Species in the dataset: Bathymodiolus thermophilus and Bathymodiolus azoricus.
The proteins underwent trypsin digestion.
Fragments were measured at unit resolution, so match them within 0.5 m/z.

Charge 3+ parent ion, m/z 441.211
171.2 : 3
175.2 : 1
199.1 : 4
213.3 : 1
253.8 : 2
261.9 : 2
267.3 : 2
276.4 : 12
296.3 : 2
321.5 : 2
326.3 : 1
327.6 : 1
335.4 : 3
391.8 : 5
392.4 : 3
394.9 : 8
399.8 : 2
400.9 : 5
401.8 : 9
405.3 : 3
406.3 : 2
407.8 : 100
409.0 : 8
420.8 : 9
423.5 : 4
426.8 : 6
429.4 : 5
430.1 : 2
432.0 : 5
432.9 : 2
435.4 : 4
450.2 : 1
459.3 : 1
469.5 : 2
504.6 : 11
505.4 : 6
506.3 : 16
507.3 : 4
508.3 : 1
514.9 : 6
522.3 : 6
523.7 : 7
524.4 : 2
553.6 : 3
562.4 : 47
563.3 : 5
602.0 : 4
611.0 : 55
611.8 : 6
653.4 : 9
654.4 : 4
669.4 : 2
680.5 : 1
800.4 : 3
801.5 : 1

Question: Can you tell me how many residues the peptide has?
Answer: 11 residues long.

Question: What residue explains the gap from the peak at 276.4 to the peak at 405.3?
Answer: Spacing 128.9 -> glutamate (E), residue mass 129.0.

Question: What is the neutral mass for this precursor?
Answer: 1320.611 Da, the result of (m/z minus 1.00728) times 3.

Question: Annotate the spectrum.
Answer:
- y2 +TR, 276.4
- y3 +E, 405.3
- y4 +T, 506.3
- y5 +F, 653.4
- y6 +F, 800.4
- y6^2, 400.9
- y8^2 +AH, 504.6
- y9^2 +D, 562.4
- y10^2 +P, 611.0
- y10^3, 407.8
- b2 +TP, 199.1
- b5 +DAH, 522.3
- b5^2, 261.9
- b6 +F, 669.4
- b6^2, 335.4
- y10-H2O^3, 401.8
- a2, 171.2
- y4 isotope, 507.3
- y5 isotope, 654.4
- y6 isotope, 801.5

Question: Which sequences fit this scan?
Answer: TPDAHFFTETR
Certainty: very high, 99%

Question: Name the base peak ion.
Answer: You are looking at y10^3 at m/z 407.8, which corresponds to the last 10 residues (PDAHFFTETR), charge 3+.